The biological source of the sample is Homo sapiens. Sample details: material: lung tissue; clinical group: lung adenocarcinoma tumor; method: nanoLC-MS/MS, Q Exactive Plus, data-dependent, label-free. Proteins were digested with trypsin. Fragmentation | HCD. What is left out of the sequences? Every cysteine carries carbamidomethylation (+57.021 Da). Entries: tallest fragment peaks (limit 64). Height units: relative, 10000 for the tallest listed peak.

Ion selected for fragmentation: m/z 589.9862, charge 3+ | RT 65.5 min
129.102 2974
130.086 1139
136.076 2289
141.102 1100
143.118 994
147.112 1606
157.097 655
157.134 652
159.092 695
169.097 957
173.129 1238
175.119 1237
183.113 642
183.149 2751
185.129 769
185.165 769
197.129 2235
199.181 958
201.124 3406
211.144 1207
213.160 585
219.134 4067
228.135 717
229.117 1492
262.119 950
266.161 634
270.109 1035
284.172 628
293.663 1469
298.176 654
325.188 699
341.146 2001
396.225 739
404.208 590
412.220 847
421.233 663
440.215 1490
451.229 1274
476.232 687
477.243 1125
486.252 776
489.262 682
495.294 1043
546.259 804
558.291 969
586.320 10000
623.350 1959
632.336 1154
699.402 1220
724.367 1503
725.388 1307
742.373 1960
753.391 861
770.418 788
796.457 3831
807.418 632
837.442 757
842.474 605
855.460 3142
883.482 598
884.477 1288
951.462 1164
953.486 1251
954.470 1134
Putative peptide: APLNVQFNSPLPGDAVK isolated at M+1
Match probability: 0.90
Other possibilities: nothing close
Formula: C80H127N21O24 | Calculated mass: 1765.9363 Da | Backbone bonds with an ion: 11 of 16 | Protein match: Filamin-B (FLNB, O75369) | Species: Homo sapiens | Order not fixed by the main ion series: A1-P2, L3-N4, G13-V16
Peak identities: 586.320: y_6, 796.457: y_8, 129.102: y_1-H2O, 341.146: int(PGDA), 623.350: b_6, 147.112: y_1, 440.215: int(PGDAV), 293.663: y_6²⁺, 953.486: b_9-H2O, 699.402: y_7, 130.086: y_1-NH3, 954.470: b_9-NH3, 141.102: a_2, 495.294: b_5, 270.109: int(PGD), 169.097: b_2, 753.391: b_7-NH3, 412.220: int(NSPL), 770.418: b_7, 396.225: b_4, 325.188: int(PLN), 489.262: y_5, 298.176: int(SPL), 883.482: y_9